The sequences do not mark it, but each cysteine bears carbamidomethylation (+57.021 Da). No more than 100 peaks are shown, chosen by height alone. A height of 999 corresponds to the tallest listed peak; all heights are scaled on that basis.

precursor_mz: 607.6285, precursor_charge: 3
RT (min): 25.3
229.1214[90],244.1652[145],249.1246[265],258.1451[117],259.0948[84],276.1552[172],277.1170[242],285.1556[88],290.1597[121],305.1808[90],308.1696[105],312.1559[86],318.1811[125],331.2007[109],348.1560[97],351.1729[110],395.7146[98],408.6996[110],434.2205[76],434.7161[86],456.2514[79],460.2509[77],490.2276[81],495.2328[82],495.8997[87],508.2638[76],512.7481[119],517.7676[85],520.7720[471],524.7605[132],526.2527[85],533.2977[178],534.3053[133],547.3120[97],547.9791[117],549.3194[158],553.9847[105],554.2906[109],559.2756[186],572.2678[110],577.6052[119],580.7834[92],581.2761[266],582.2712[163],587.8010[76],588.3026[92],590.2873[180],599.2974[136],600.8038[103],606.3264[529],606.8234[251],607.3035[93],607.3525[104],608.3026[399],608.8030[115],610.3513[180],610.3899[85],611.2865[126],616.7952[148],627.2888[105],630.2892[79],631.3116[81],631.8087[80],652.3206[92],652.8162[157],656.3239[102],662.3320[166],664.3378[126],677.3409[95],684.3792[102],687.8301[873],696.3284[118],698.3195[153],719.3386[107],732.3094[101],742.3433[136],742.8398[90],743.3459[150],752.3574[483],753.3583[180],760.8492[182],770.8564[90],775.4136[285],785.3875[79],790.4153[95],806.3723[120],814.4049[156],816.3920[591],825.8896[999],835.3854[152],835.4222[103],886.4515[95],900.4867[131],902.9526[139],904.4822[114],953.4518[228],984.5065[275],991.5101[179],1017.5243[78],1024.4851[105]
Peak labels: 244.1652 is y2 | 331.2007 is y3 | 719.3386 is y6 | 816.3920 is y7 | 408.6996 is y7^2+ | 953.4518 is y8 | 1024.4851 is y9 | 512.7481 is y9^2+ | 581.2761 is y10^2+ | 616.7952 is y11^2+ | 652.3206 is y12^2+ | 687.8301 is y13^2+ | 752.3574 is y14^2+ | 825.8896 is y15^2+ | 318.1811 is b3 | 434.7161 is b9^2+ | 572.2678 is y10-H2O^2+ | 743.3459 is y14-H2O^2+ | 348.1560 is internal FEA
Shortlist:
* AVFEAAAHAHPEMQSPK, 99%
Chemical formula: C80H121N23O24S; Theoretical neutral mass: 1819.8676 Da; Precursor error: -2.1 ppm; Bonds covered: 12 of 16; Source protein: Tubulin--tyrosine ligase-like protein 12 SET-like domain-containing protein (AXX17_At1g72130, A0A178WAJ1); Residues whose order the peaks leave open: A1-V2, E12-Q14, P16-K17

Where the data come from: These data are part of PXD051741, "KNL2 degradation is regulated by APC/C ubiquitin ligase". Biological source: Arabidopsis thaliana. Sample conditions: extract: IgG bead affinity purification, in-gel tryptic digest. Proteins were proteolysed with trypsin. Run on maXis.